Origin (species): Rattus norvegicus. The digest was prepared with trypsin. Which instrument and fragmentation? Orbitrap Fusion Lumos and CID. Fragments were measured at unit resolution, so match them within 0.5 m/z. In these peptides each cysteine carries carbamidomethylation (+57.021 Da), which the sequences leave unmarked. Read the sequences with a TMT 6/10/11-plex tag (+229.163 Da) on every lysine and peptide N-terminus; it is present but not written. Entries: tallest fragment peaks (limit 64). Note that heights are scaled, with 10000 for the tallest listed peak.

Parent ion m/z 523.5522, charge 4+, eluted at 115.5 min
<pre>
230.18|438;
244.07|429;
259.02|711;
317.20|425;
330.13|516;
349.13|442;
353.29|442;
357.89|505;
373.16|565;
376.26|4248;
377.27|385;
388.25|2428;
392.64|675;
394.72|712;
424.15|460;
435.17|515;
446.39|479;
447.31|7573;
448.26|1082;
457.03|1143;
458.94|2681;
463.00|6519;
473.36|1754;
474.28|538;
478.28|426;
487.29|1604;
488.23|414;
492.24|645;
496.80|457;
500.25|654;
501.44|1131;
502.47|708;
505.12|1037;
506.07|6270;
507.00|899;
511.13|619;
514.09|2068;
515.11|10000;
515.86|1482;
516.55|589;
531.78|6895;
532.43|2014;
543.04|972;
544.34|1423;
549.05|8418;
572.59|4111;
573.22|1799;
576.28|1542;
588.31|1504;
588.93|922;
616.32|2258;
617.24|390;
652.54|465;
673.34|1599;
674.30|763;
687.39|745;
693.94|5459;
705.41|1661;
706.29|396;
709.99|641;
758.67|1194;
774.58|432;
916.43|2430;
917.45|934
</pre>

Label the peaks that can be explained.
m/z 376.26: y1
m/z 447.31: y2
m/z 576.28: y3
m/z 705.41: y4
m/z 353.29: y4++
m/z 531.78: y5++
m/z 588.31: y6++
m/z 652.54: y7++
m/z 709.99: y8++
m/z 774.58: y9++
m/z 544.34: b3
m/z 673.34: b4
m/z 916.43: b6
m/z 458.94: b6++
m/z 515.11: b7++
m/z 693.94: b8++
m/z 758.67: b9++
m/z 687.39: y4-H2O
m/z 330.13: a1
m/z 377.27: y1 M+1
m/z 448.26: y2 M+1
m/z 674.30: b4 M+1
m/z 706.29: y4 M+1
m/z 917.45: b6 M+1

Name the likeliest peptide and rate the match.
QSVEDQIKEEAK
Conf.: high, 99%

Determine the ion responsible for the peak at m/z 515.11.
The peak at m/z 515.11 is the ion b7++, which here means the first 7 residues (QSVEDQI), charge 2+.

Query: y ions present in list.
y1, y2, y3, y4, y5, y6, y7, y8 and y9.